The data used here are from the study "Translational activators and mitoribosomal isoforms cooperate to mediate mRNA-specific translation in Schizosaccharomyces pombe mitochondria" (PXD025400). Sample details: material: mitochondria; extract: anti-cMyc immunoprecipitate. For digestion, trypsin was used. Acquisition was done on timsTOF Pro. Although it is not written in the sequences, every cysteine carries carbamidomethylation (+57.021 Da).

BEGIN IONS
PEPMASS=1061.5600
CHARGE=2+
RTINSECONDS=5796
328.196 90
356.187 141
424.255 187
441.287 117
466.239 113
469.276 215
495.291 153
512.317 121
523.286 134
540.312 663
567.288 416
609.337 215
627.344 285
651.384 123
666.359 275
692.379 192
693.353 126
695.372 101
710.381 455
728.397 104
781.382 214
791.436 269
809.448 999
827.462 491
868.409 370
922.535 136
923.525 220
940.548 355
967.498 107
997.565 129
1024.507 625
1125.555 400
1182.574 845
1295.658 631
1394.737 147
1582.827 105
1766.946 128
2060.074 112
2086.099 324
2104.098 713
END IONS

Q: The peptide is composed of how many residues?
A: The peptide has 22 residues.

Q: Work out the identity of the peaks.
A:
466.239 y4+
567.288 y5+ +T
666.359 y6+ +V
781.382 y7+ +D
868.409 y8+ +S
967.498 y9+ +V
1024.507 y10+ +G
1125.555 y11+ +T
1182.574 y12+ +G
1295.658 y13+ +L
1394.737 y14+ +V
1582.827 y16+ +ST
1766.946 y18+ +LA
356.187 b4+
469.276 b5+ +L
540.312 b6+ +A
627.344 b7+ +S
728.397 b8+ +T
827.462 b9+ +V
940.548 b10+ +L
997.565 b11+ +G
523.286 b6-NH3+
609.337 b7-H2O+
710.381 b8-H2O+
809.448 b9-H2O+
922.535 b10-H2O+
923.525 b10-NH3+
328.196 a4+
512.317 a6+

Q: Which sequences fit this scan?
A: GANLLASTVLGTGVSDVTGSFR
Assignment confidence: very high, 99%